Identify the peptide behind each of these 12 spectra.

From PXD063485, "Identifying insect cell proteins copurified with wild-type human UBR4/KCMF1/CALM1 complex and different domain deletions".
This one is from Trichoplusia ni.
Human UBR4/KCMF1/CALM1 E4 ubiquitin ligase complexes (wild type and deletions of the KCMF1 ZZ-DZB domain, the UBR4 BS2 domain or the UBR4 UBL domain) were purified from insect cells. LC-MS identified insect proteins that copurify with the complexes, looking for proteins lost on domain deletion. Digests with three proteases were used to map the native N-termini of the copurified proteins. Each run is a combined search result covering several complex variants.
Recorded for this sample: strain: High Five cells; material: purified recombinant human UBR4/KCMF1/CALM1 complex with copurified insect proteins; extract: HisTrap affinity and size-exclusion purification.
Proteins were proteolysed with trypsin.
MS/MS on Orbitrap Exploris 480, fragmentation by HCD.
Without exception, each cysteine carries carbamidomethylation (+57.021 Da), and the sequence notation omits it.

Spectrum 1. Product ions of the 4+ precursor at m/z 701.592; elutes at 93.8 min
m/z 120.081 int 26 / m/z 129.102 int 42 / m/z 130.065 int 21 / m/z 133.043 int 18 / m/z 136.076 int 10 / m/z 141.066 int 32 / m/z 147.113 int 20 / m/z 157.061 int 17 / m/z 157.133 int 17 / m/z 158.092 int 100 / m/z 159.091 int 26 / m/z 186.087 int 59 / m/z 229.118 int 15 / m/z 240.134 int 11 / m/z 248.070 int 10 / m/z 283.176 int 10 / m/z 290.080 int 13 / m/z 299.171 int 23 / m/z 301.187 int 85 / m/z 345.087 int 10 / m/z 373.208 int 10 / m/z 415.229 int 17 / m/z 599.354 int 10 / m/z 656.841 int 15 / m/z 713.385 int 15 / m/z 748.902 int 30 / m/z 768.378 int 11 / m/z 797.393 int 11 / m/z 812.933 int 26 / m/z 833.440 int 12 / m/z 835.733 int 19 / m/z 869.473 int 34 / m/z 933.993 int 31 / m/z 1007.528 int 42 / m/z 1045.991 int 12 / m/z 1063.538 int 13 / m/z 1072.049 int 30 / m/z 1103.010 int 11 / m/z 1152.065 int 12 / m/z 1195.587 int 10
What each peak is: 147.113 (y(1)) | 301.187 (y(3)) | 415.229 (y(4)) | 599.354 (y(6)) | 656.841 (y(11)^2) | 713.385 (y(12)^2) | 748.902 (y(13)^2) | 812.933 (y(14)^2) | 869.473 (y(15)^2) | 933.993 (y(16)^2) | 1007.528 (y(17)^2) | 1072.049 (y(18)^2) | 1152.065 (y(19)^2) | 768.378 (y(19)^3) | 1195.587 (y(20)^2) | 797.393 (y(20)^3) | 835.733 (y(21)^3) | 186.087 (b(2)) | 299.171 (b(3)) | 1103.010 (b(18)^2) | 129.102 (y(1)-18) | 283.176 (y(3)-18) | 1063.538 (y(18)-17^2) | 158.092 (a(2)) | 229.118 (internal-LD) | 248.070 (internal-SC) | 290.080 (internal-CE) | 120.081 (immonium F) | 133.043 (immonium C(cam)) | 136.076 (immonium Y)
Hits:
1) NALDSCEFELQALRHQYEALNPGK | 0.99
PTMs: only the fixed ones
Chemical formula: C121H187N35O40S
Share of listed intensity explained: 82%
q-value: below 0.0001

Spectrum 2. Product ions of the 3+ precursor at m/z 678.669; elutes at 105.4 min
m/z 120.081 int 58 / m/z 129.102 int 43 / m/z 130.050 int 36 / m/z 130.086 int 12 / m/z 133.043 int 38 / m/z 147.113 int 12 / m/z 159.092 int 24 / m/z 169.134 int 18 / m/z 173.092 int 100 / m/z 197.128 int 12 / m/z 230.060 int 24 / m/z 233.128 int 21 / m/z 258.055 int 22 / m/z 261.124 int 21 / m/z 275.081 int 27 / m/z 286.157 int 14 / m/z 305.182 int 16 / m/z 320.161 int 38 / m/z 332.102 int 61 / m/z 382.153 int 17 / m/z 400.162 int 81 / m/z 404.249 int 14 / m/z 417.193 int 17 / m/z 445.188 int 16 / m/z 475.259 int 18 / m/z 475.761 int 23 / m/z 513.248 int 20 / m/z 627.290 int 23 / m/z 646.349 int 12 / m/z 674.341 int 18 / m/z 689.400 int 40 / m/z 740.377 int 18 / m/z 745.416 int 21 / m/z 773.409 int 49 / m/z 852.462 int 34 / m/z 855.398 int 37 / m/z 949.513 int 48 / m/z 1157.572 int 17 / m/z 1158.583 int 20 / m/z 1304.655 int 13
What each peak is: 147.113 (y(1)) | 305.182 (y(3)) | 404.249 (y(4)) | 689.400 (y(6)) | 852.462 (y(7)) | 949.513 (y(8)) | 475.259 (y(8)^2) | 400.162 (b(3)) | 513.248 (b(4)) | 627.290 (b(5)) | 740.377 (b(6)) | 855.398 (b(7)) | 129.102 (y(1)-18) | 130.086 (y(1)-17) | 382.153 (b(3)-18) | 233.128 (internal-PY-28) | 261.124 (internal-PY) | 286.157 (internal-VW) | 120.081 (immonium F) | 159.092 (immonium W)
Hits:
1) DFHINLDETPYVWVSAK | 0.99
PTMs: none
Chemical formula: C95H136N22O28
Share of listed intensity explained: 49%
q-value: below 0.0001

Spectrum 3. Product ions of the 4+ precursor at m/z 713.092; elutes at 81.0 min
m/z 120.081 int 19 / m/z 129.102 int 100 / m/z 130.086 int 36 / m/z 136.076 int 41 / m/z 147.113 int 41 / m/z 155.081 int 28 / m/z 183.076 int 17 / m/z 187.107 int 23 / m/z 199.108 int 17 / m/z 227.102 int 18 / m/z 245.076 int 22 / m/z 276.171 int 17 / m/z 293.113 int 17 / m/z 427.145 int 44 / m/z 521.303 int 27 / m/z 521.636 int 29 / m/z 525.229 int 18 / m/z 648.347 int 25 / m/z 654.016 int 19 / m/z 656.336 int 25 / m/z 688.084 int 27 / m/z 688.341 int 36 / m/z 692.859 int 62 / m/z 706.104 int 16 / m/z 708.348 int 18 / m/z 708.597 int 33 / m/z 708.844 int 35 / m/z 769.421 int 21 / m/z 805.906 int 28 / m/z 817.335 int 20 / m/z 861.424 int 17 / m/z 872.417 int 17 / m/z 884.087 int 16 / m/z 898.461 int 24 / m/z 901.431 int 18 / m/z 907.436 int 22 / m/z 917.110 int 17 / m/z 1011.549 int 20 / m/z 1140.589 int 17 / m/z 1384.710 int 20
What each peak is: 147.113 (y(1)) | 656.336 (y(5)) | 769.421 (y(6)) | 898.461 (y(7)) | 1011.549 (y(8)) | 1140.589 (y(9)) | 1384.710 (y(11)) | 692.859 (y(11)^2) | 805.906 (y(13)^2) | 884.087 (y(21)^3) | 129.102 (y(1)-18) | 130.086 (y(1)-17) | 861.424 (y(14)-18^2) | 183.076 (b(2)-17) | 427.145 (b(4)-17) | 525.229 (b(5)-18) | 817.335 (b(7)-18) | 708.597 (prec-18^4) | 199.108 (internal-EP-28) | 227.102 (internal-EP) | 245.076 (internal-ED) | 276.171 (internal-FK) | 293.113 (internal-YE) | 120.081 (immonium F) | 136.076 (immonium Y) | 708.844 (prec-18^4+i)
Hits:
1) QAEDVYEFKEPEPFELELHDEKK | 0.90
PTMs: none
Chemical formula: C129H189N29O44
Share of listed intensity explained: 70%
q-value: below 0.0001

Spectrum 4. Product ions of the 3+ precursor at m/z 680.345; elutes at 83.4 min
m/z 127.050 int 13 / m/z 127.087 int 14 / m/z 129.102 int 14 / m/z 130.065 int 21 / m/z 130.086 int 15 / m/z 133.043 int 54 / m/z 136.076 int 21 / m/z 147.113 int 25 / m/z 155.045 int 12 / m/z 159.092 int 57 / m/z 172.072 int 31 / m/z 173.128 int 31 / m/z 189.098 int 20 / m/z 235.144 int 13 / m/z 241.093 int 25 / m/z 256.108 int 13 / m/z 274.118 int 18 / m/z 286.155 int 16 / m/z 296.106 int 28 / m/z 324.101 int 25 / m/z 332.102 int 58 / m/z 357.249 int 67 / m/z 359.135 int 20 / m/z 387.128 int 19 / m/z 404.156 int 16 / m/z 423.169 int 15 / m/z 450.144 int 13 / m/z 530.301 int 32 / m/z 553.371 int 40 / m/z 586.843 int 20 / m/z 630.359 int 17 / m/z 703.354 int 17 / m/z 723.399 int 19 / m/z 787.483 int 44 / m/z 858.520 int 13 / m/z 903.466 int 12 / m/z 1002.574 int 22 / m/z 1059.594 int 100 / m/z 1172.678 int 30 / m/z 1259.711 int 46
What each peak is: 147.113 (y(1)) | 357.249 (y(3)) | 553.371 (y(5)) | 787.483 (y(7)) | 858.520 (y(8)) | 1002.574 (y(10)) | 1059.594 (y(11)) | 530.301 (y(11)^2) | 1172.678 (y(12)) | 586.843 (y(12)^2) | 1259.711 (y(13)) | 630.359 (y(13)^2) | 723.399 (y(14)^2) | 172.072 (b(2)) | 332.102 (b(3)) | 129.102 (y(1)-18) | 130.086 (y(1)-17) | 155.045 (b(2)-17) | 256.108 (internal-WS-18) | 274.118 (internal-WS) | 286.155 (internal-VW) | 296.106 (internal-CY-28) | 324.101 (internal-CY) | 423.169 (internal-CYV) | 133.043 (immonium C(cam)) | 136.076 (immonium Y) | 159.092 (immonium W)
Hits:
1) GNCYVWSLGGSAPHPVPLK | 0.99
PTMs: only the fixed ones
Chemical formula: C93H139N25O25S
Share of listed intensity explained: 78%
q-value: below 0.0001

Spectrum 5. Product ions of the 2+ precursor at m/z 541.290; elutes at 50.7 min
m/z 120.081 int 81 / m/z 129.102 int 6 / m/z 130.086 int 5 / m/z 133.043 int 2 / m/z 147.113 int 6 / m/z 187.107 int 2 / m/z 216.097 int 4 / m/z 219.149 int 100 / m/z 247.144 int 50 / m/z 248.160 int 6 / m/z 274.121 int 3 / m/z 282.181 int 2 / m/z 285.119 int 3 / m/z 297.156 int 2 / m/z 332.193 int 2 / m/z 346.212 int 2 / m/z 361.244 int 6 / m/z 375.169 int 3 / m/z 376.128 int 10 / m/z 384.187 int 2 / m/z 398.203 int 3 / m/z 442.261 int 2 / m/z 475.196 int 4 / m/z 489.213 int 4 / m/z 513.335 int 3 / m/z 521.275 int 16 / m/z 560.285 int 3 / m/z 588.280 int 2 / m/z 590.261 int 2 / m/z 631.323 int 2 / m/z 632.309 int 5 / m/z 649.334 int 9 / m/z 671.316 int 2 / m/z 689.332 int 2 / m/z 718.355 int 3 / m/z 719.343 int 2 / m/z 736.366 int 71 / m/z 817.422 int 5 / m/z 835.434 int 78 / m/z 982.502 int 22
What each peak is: 147.113 (y(1)) | 248.160 (y(2)) | 361.244 (y(3)) | 521.275 (y(4)) | 649.334 (y(5)) | 736.366 (y(6)) | 835.434 (y(7)) | 982.502 (y(8)) | 247.144 (b(2)) | 346.212 (b(3)) | 129.102 (y(1)-18) | 130.086 (y(1)-17) | 631.323 (y(5)-18) | 632.309 (y(5)-17) | 718.355 (y(6)-18) | 719.343 (y(6)-17) | 817.422 (y(7)-18) | 219.149 (a(2)) | 187.107 (internal-VS) | 216.097 (internal-SQ) | 274.121 (internal-CL) | 375.169 (internal-CLT) | 376.128 (internal-SQC) | 475.196 (internal-VSQC) | 489.213 (internal-SQCL) | 120.081 (immonium F) | 133.043 (immonium C(cam))
Hits:
1) VFVSQCLTK | 0.99
PTMs: only the fixed ones
Chemical formula: C48H80N12O14S
Share of listed intensity explained: 94%
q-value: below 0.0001

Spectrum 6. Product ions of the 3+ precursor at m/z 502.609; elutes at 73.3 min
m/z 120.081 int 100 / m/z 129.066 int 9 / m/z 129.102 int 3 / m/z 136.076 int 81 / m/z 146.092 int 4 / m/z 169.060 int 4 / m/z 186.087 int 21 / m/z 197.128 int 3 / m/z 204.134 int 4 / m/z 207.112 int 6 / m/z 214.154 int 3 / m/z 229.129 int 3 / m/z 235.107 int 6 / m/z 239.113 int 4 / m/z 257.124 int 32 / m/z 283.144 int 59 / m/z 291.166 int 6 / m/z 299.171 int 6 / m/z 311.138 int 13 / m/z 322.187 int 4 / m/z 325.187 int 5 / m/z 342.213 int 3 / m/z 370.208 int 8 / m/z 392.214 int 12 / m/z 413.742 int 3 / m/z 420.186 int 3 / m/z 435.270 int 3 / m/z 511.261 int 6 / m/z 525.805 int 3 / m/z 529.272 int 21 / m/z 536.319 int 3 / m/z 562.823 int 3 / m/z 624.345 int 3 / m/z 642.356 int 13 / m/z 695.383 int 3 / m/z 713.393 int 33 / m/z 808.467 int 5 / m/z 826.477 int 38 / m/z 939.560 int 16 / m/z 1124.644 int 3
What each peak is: 204.134 (y(2)) | 291.166 (y(3)) | 392.214 (y(4)) | 529.272 (y(5)) | 642.356 (y(6)) | 713.393 (y(7)) | 826.477 (y(8)) | 413.742 (y(8)^2) | 939.560 (y(9)) | 1124.644 (y(11)) | 562.823 (y(11)^2) | 311.138 (b(2)) | 129.102 (y(1)-18) | 511.261 (y(5)-18) | 624.345 (y(6)-18) | 695.383 (y(7)-18) | 808.467 (y(8)-18) | 525.805 (y(10)-17^2) | 283.144 (a(2)) | 129.066 (internal-AG) | 186.087 (internal-GQ) | 207.112 (internal-YA-28) | 235.107 (internal-YA) | 239.113 (internal-HT) | 257.124 (internal-AGQ) | 299.171 (internal-GQI) | 322.187 (internal-AIH) | 370.208 (internal-AGQI) | 420.186 (internal-YAGQ) | 435.270 (internal-LAIH) | 120.081 (immonium F) | 136.076 (immonium Y)
Hits:
1) FYAGQILAIHTSGK | 0.99
PTMs: none
Chemical formula: C70H108N18O19
Share of listed intensity explained: 95%
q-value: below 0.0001

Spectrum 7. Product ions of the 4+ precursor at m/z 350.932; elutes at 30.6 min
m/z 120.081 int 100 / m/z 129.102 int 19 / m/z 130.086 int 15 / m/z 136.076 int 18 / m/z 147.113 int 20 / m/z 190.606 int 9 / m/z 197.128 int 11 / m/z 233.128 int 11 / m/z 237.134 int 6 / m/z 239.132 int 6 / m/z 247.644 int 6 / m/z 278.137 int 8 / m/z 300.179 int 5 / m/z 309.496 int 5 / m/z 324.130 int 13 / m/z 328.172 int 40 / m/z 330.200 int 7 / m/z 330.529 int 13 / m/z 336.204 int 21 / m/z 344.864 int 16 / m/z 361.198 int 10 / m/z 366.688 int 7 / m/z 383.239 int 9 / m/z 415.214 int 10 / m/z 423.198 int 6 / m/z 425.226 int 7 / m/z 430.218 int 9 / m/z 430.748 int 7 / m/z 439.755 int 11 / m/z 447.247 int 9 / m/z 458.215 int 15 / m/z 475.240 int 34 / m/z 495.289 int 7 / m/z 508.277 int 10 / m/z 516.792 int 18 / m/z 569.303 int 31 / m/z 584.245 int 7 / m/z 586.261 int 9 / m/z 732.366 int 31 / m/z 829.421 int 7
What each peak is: 147.113 (y(1)) | 383.239 (y(3)) | 569.303 (y(5)) | 732.366 (y(6)) | 366.688 (y(6)^2) | 829.421 (y(7)) | 415.214 (y(7)^2) | 309.496 (y(8)^3) | 361.198 (b(3)) | 475.240 (b(4)) | 129.102 (y(1)-18) | 130.086 (y(1)-17) | 458.215 (b(4)-17) | 278.137 (b(5)-17^2) | 447.247 (a(4)) | 237.134 (internal-HV) | 324.130 (internal-GEH) | 328.172 (internal-GRN) | 423.198 (internal-GEHV) | 425.226 (internal-GRNP) | 584.245 (internal-PYGEH) | 120.081 (immonium F) | 136.076 (immonium Y)
Hits:
1) FGRNPPYGEHVK | 0.99
PTMs: none
Chemical formula: C64H93N19O17
Share of listed intensity explained: 71%
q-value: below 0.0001

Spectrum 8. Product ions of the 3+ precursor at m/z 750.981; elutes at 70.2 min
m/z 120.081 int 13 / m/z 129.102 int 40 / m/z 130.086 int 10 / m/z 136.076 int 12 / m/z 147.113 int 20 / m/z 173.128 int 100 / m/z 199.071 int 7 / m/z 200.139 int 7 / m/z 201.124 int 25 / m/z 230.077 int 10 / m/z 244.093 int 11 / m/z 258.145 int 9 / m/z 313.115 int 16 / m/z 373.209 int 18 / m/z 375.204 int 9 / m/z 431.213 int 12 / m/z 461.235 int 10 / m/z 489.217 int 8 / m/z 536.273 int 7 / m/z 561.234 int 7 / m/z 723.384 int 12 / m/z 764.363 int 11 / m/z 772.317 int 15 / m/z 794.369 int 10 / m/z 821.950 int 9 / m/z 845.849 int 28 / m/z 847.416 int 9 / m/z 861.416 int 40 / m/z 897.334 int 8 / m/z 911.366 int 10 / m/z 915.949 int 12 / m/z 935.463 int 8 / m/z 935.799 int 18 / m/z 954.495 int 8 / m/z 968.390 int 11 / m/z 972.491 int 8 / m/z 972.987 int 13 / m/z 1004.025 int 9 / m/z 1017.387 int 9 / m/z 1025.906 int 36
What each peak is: 147.113 (y(1)) | 461.235 (y(4)) | 794.369 (y(7)) | 772.317 (y(13)^2) | 845.849 (y(14)^2) | 911.366 (y(15)^2) | 968.390 (y(16)^2) | 1025.906 (y(17)^2) | 201.124 (b(2)) | 561.234 (b(5)) | 129.102 (y(1)-18) | 130.086 (y(1)-17) | 258.145 (y(2)-18) | 1017.387 (y(17)-17^2) | 173.128 (a(2)) | 230.077 (internal-DN) | 244.093 (internal-NE) | 120.081 (immonium F)
Hits:
1) SLDNMFCTRCGDGFEANEK | 0.90
PTMs: only the fixed ones
Chemical formula: C91H139N27O34S3
Share of listed intensity explained: 59%
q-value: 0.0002

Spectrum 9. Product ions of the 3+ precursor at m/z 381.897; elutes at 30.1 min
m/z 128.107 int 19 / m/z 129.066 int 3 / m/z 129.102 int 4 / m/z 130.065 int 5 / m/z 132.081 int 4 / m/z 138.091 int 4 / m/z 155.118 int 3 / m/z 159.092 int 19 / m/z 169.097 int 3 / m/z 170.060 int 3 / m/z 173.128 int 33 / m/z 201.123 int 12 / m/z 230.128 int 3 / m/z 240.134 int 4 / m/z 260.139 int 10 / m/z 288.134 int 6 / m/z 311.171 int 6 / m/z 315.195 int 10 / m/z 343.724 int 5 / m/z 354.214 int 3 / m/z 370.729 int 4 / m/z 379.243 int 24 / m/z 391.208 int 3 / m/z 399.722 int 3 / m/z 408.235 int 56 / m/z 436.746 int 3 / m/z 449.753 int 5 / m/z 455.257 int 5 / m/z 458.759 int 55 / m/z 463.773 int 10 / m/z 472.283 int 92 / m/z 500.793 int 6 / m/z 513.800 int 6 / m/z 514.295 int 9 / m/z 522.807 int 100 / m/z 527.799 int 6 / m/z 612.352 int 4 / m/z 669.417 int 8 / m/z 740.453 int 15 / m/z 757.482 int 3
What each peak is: 343.724 (y(6)^2) | 757.482 (y(7)) | 379.243 (y(7)^2) | 472.283 (y(8)^2) | 522.807 (y(9)^2) | 201.123 (b(2)) | 129.102 (y(1)-18) | 669.417 (y(6)-17) | 740.453 (y(7)-17) | 370.729 (y(7)-17^2) | 463.773 (y(8)-17^2) | 513.800 (y(9)-18^2) | 514.295 (y(9)-17^2) | 173.128 (a(2)) | 129.066 (internal-AG) | 260.139 (internal-TW-28) | 288.134 (internal-TW) | 159.092 (immonium W)
Hits:
1) VTWAGARVRK | 0.90
PTMs: none
Chemical formula: C51H86N18O12
Share of listed intensity explained: 63%
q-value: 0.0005

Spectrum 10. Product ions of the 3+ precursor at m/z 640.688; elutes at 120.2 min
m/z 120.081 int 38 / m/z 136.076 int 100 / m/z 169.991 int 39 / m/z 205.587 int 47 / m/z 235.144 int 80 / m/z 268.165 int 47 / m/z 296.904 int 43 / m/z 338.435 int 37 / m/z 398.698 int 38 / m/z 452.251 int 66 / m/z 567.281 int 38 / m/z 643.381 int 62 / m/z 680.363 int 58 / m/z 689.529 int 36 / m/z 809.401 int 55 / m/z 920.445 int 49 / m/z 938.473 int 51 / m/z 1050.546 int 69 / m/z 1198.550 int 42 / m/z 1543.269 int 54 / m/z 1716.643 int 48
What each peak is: 452.251 (y(4)) | 567.281 (y(5)) | 680.363 (y(6)) | 809.401 (y(7)) | 1050.546 (y(9)) | 643.381 (b(6)) | 920.445 (y(8)-17) | 235.144 (a(2)) | 268.165 (internal-GPL) | 120.081 (immonium F) | 136.076 (immonium Y)
Hits:
1) YVGPLLVQLQELDGTFK | 0.90
PTMs: none
Chemical formula: C90H142N20O26
Share of listed intensity explained: 60%
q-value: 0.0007

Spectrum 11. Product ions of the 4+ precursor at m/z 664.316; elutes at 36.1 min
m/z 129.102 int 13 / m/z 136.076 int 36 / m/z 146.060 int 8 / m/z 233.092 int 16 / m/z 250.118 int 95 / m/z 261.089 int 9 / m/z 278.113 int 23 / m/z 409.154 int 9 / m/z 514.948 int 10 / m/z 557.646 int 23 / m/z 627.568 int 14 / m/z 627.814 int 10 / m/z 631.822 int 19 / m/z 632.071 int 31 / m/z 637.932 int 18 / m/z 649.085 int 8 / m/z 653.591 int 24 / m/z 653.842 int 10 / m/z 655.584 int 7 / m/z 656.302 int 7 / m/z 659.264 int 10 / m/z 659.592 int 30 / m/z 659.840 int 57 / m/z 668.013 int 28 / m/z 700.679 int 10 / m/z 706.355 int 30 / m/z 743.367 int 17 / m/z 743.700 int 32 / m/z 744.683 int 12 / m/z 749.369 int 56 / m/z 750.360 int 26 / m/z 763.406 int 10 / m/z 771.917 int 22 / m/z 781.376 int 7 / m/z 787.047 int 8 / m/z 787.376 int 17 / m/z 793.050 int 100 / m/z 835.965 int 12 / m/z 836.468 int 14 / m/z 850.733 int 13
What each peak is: 771.917 (y(12)^2) | 514.948 (y(12)^3) | 835.965 (y(13)^2) | 557.646 (y(13)^3) | 668.013 (y(16)^3) | 706.355 (y(17)^3) | 749.369 (y(18)^3) | 793.050 (y(19)^3) | 278.113 (b(2)) | 409.154 (b(3)) | 129.102 (y(1)-18) | 763.406 (y(12)-17^2) | 261.089 (b(2)-17) | 250.118 (a(2)) | 136.076 (immonium Y) | 836.468 (y(13)^2+i)
Hits:
1) NYMEDSEDKPIQENVRRSCRK | 0.90
PTMs: only the fixed ones
Chemical formula: C107H176N36O39S2
Share of listed intensity explained: 54%
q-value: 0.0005

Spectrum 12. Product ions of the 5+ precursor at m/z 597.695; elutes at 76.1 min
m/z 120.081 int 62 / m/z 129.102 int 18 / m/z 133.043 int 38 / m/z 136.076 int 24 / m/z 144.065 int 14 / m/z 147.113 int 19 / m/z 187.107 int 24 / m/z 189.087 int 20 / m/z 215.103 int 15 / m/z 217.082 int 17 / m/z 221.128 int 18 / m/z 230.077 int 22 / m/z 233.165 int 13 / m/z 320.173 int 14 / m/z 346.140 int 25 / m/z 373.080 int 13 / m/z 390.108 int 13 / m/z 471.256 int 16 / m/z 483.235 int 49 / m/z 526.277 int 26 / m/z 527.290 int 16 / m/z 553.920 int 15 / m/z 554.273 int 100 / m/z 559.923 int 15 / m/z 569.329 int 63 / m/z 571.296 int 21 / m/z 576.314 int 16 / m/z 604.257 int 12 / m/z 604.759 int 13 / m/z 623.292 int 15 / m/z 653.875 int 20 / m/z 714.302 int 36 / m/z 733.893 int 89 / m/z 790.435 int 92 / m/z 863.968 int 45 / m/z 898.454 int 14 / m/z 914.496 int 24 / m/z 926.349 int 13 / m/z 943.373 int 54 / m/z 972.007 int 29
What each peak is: 147.113 (y(1)) | 569.329 (y(5)) | 653.875 (y(11)^2) | 733.893 (y(12)^2) | 790.435 (y(13)^2) | 527.290 (y(13)^3) | 863.968 (y(14)^2) | 576.314 (y(14)^3) | 914.496 (y(15)^2) | 972.007 (y(16)^2) | 320.173 (b(2)) | 483.235 (b(3)) | 554.273 (b(4)) | 714.302 (b(5)) | 943.373 (b(7)) | 129.102 (y(1)-18) | 926.349 (b(7)-17) | 526.277 (a(4)) | 187.107 (internal-DV-28) | 189.087 (internal-DT-28) | 215.103 (internal-DV) | 217.082 (internal-DT) | 230.077 (internal-ND) | 390.108 (internal-CND) | 120.081 (immonium F) | 133.043 (immonium C(cam)) | 136.076 (immonium Y)
Hits:
1) RYYACNDVDTFLCDRPLQKPPIDK | 0.99
PTMs: only the fixed ones
Chemical formula: C131H202N36O40S2
Share of listed intensity explained: 82%
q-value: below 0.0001